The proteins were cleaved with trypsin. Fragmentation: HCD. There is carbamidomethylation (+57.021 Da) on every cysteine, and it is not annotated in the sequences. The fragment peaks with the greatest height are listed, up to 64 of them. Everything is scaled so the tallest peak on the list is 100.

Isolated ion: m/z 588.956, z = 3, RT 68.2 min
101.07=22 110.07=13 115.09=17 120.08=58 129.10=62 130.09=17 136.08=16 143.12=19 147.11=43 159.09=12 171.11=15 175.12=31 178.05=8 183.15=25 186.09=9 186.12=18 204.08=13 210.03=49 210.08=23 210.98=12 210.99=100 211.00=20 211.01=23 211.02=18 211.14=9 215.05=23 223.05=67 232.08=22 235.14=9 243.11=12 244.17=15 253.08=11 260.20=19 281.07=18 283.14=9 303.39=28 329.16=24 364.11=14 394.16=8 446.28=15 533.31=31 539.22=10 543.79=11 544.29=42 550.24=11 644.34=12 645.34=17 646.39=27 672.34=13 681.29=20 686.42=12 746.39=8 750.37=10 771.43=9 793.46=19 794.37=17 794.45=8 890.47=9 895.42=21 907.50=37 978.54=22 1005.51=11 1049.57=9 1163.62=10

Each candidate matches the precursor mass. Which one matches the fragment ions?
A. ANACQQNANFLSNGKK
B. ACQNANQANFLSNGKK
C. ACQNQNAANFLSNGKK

Choose C, ACQNQNAANFLSNGKK.

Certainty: 99%
Peaks accounted for: {"imm. Q": 101.07, "imm. F": 120.08, "y1-H2O": 129.10, "y1-NH3": 130.09, "y1": 147.11, "a2": 204.08, "b2": 232.08, "y4": 446.28, "y5": 533.31, "y6": 646.39, "y7": 793.46, "y8-NH3": 890.47, "y8": 907.50, "y9": 978.54, "y10": 1049.57, "y11": 1163.62}